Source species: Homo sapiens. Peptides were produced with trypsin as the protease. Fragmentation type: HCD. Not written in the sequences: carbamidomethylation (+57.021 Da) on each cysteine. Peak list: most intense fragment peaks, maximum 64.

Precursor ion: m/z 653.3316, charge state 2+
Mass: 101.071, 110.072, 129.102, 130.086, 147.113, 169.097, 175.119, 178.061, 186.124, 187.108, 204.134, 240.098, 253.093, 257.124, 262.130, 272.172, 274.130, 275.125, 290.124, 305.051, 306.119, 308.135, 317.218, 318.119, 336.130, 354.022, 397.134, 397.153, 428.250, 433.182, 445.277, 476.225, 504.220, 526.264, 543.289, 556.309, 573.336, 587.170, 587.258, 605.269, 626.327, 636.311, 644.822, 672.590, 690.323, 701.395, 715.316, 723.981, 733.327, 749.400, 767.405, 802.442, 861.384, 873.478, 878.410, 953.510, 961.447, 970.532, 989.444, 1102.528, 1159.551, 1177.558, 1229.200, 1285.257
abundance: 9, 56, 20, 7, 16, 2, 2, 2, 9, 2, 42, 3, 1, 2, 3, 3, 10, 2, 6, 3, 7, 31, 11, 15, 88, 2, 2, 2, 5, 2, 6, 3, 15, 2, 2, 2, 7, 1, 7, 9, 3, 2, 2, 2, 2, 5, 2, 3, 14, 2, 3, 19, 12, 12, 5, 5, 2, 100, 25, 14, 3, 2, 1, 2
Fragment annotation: 147.11 y1, 204.13 y2, 317.22 y3, 445.28 y4, 573.34 y5, 701.40 y6, 802.44 y7, 873.48 y8, 970.53 y9, 336.13 b3, 433.18 b4, 504.22 b5, 605.27 b6, 733.33 b7, 861.38 b8, 989.44 b9, 1102.53 b10, 1159.55 b11, 129.10 y1-H2O, 130.09 y1-NH3, 186.12 y2-H2O, 187.11 y2-NH3, 428.25 y4-NH3, 556.31 y5-NH3, 953.51 y9-NH3, 318.12 b3-H2O, 587.26 b6-H2O, 715.32 b7-H2O, 308.14 a3, 476.23 a5, 961.45 a9, 644.82 precursor-NH3++, 169.10 internal-PA, 257.12 internal-QQ, 526.26 internal-PATQQ, 101.07 imm(Q), 110.07 imm(H)
Proposed sequence: [Gln->pyro-Glu]-QSHPATQQQLGK, probability 99%
Elemental formula: C55H88N18O19
Explained intensity: 89%
Bond coverage: 9 of 11
Source protein: Putative Polycomb group protein ASXL2 (ASXL2, Q76L83)
Neutral mass: 1304.649 Da
Order not fixed by the main ion series: Q1-H3